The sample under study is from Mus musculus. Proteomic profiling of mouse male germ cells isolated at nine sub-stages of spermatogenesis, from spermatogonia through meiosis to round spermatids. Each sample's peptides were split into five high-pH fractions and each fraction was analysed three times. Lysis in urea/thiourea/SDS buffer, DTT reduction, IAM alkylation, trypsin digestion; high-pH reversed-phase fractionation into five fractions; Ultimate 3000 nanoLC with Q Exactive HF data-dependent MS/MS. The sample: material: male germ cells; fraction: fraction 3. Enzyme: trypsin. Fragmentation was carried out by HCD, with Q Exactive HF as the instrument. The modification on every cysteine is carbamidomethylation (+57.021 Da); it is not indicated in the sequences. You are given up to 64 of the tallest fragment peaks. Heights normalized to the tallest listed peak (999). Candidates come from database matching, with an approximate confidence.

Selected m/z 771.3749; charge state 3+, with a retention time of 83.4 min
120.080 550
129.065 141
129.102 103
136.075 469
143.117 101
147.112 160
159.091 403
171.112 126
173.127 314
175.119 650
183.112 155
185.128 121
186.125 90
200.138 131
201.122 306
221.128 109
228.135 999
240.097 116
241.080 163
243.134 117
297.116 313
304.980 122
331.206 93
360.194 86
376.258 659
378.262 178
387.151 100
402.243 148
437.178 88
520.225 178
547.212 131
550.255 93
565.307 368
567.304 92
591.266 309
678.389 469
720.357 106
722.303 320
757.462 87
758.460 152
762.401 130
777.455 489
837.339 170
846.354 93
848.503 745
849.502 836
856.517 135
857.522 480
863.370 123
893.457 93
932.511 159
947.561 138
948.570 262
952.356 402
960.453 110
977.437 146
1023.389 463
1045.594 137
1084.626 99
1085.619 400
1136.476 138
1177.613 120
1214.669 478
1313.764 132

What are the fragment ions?
175.119 (y1 +R), 360.194 (y3 +NA), 520.225 (y4 +C), 591.266 (y5 +A), 722.303 (y6 +M), 837.339 (y7 +D), 952.356 (y8 +D), 1023.389 (y9 +A), 1136.476 (y10 +L), 171.112 (b2 +LG), 720.357 (b7), 932.511 (b9 +IV), 1045.594 (b10 +L), 143.117 (a2), 437.178 (internal PDSH), 550.255 (internal PDSHI)

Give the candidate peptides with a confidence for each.
- LGIPDSHIVLMLADDMACNAR | 99%

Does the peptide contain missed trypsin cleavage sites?
No.